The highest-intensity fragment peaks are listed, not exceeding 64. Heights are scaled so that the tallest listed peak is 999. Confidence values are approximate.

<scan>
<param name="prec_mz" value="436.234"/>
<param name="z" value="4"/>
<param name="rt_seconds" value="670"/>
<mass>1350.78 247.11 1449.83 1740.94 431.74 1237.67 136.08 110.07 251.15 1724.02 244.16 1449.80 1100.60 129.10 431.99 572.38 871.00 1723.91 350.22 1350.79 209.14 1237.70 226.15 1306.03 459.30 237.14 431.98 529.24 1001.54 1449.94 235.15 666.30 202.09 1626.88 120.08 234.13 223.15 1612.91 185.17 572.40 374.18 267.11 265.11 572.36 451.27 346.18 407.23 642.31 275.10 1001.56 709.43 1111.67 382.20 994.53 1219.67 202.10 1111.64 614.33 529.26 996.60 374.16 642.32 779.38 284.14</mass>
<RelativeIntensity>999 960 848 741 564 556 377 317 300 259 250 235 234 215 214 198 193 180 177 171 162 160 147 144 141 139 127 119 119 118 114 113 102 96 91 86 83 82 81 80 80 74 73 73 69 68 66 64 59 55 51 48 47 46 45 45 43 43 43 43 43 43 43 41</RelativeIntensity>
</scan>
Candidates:
1) EYVLHVYEHLSKPK (secure)
Intensity explained: 56% | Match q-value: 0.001 | Protein match: SLAM family member 7 (SLAMF7, Q9NQ25) | Residues: 119-132 | Taxon: Homo sapiens
Explained peaks: 244.16 y2; 459.30 y4; 572.38 y5; 709.43 y6; 1001.54 y8; 1100.60 y9; 1237.67 y10; 1350.78 y11; 1449.83 y12; 1612.91 y13; 642.32 b5; 129.10 y1-H2O; 226.15 y2-H2O; 1219.67 y10-H2O; 275.10 b2-H2O; 374.18 b3-H2O; 265.11 a2; 614.33 a5; 431.74 p-H2O++++; 431.98 p-NH3++++; 209.14 HV-CO internal; 223.15 LH-CO internal; 237.14 HV internal; 251.15 LH internal; 267.11 EH internal; 350.22 VLH internal; 529.24 HVYE internal; 136.08 immonium Y; 431.99 p-H2O++++ isotope

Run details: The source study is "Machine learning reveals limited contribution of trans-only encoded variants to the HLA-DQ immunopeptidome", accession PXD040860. Material from Homo sapiens was analysed. A protease was not used on the sample before the peptides were measured. MS/MS acquired on TripleTOF 5600.